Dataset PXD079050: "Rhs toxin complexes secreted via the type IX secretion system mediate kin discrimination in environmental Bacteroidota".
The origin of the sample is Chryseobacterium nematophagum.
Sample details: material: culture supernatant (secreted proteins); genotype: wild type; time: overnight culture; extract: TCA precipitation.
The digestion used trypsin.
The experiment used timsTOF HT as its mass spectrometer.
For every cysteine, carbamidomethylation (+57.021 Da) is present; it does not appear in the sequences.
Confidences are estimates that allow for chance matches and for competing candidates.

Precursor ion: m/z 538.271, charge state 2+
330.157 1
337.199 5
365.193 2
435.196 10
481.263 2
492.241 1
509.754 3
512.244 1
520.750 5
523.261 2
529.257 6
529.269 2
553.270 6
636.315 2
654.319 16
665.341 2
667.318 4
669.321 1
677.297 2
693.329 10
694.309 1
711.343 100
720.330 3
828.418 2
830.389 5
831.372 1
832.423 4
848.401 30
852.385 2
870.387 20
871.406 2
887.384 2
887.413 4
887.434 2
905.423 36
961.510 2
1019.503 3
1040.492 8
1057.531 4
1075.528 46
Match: GIGHGTTNYR
Confidence: 99%
Elemental formula: C45H70N16O15
Bonds covered: 6 of 9
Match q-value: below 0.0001
Taxon: Chryseobacterium nematophagum
Order not shown by the fragments: T7-R10
Annotated peaks:
mz,ion
337.199,a4
365.193,b4
435.196,y3-NH3
509.754,y9++
523.261,b6
529.257,parent-H2O++
553.270,y4
636.315,y5-H2O
654.319,y5
693.329,y6-H2O
694.309,y6-NH3
711.343,y6
830.389,y7-H2O
831.372,y7-NH3
848.401,y7
887.413,y8-H2O
905.423,y8
1075.528,parent